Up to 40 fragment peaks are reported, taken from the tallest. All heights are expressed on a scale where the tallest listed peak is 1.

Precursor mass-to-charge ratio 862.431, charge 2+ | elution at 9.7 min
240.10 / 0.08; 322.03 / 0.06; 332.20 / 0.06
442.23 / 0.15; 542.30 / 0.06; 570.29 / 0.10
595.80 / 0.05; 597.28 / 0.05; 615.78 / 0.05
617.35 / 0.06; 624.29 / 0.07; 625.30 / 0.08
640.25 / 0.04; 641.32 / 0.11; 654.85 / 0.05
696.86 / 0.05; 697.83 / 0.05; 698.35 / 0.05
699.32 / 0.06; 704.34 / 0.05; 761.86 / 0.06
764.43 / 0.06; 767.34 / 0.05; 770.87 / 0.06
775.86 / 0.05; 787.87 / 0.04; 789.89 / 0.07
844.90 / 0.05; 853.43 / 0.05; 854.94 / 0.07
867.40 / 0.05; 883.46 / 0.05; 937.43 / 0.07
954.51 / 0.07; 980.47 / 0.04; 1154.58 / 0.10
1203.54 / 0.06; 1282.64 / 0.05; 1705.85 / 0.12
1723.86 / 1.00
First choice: ALEQQAEAEHKGDVAK (90%)
Elemental formula: C72H118N22O27 | Monoisotopic mass: 1722.8537 Da | Intensity explained: 58% | Backbone bonds with an ion: 7 of 15 | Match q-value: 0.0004 | Source protein: Superoxide dismutase (MSD2, A8JAX1)
Fragment matches: 1723.86 = p+ | 442.23 = b_4+ | 641.32 = b_6+ | 1154.58 = y_11+ | 570.29 = b_5+ | 624.29 = b_6-NH3+ | 954.51 = y_9+ | 542.30 = a_5+ | 617.35 = y_6+ | 761.86 = y_14-NH3++ | 1282.64 = y_12+ | 704.34 = b_13++ | 883.46 = y_8+ | 853.43 = p-H2O++ | 696.86 = y_13-H2O++

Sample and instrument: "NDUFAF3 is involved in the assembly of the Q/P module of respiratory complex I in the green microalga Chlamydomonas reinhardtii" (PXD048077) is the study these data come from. Organism(s): Chlamydomonas reinhardtii. The protein sample was treated with trypsin for digestion. The peptides were measured on Q Exactive.